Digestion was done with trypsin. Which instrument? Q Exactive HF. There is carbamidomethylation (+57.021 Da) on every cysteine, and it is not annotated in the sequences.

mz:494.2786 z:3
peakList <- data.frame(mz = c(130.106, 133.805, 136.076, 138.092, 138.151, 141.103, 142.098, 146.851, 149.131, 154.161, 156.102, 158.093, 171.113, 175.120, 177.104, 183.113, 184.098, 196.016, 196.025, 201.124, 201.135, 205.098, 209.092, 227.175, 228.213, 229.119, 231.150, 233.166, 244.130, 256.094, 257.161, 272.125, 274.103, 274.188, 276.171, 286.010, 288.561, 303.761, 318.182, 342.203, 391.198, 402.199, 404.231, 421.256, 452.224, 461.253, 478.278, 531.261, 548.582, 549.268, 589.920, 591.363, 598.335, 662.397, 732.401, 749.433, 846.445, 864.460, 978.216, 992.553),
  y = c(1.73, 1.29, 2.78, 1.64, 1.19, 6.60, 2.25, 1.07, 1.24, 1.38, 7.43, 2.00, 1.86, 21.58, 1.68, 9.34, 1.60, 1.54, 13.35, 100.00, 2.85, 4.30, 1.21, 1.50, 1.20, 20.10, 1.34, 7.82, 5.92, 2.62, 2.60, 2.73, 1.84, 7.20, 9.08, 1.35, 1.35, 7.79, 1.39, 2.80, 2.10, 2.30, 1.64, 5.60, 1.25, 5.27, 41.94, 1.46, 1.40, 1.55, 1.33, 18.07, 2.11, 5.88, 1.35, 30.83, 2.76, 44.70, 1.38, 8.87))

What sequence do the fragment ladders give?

The neutral mass calculated from the precursor m/z 494.2786 and charge 3+ is 1479.814 Da.

y ions, from the C-terminus, starting at water plus a proton (19.018):
y1 175.120: +156.102 = R
y2 274.188: +99.068 = V
y3 421.256: +147.068 = F
y4 478.278: +57.022 = G
y5 591.363: +113.085 = L/I
y6 662.397: +71.034 = A
y7 749.433: +87.036 = S
y8 864.460: +115.027 = D
y9 992.553: +128.093 = K
From the end of the y ladder to the whole peptide (MH+): 488.27 = unidentified residues

The b series goes from the N-terminus, and its starting value is a proton (1.007):
b2 229.119: +228.112 = maybe D + L/I, or E + V, or M + P; order not shown
b3 342.203: +113.084 = L/I
b? 732.401: +390.198 = unidentified residues

Joining the ladders at b 342.203 and y 992.553: 147.07 = F

So far the sequence reads [228.112]LFKDSALGFVR, with masses in place of the unread parts. Any L could be I.

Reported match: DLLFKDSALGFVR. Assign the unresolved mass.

228.112 Da is DL, whose residues add up to 228.111.
Total: 1479.809 Da calculated, 1479.814 Da from the precursor.

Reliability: near certain, 99%
Peaks accounted for: 201.124 a2 | 864.460 y8 | 478.278 y4 | 749.433 y7 | 175.120 y1 | 229.119 b2 | 591.363 y5 | 276.171 int(FK) | 992.553 y9 | 274.188 y2 | 244.130 int(KD) | 662.397 y6 | 421.256 y3 | 461.253 y4-NH3 | 205.098 int(GF) | 342.203 b3 | 846.445 y8-H2O | 256.094 int(DSA-H2O) | 257.161 y2-NH3 | 402.199 int(KDSA) | 391.198 int(FKD) | 158.093 y1-NH3 | 171.113 int(LG) | 274.103 int(DSA) | 177.104 int(GF-CO) | 404.231 y3-NH3 | 227.175 int(LL) | 318.182 int(LGF) | 732.401 b6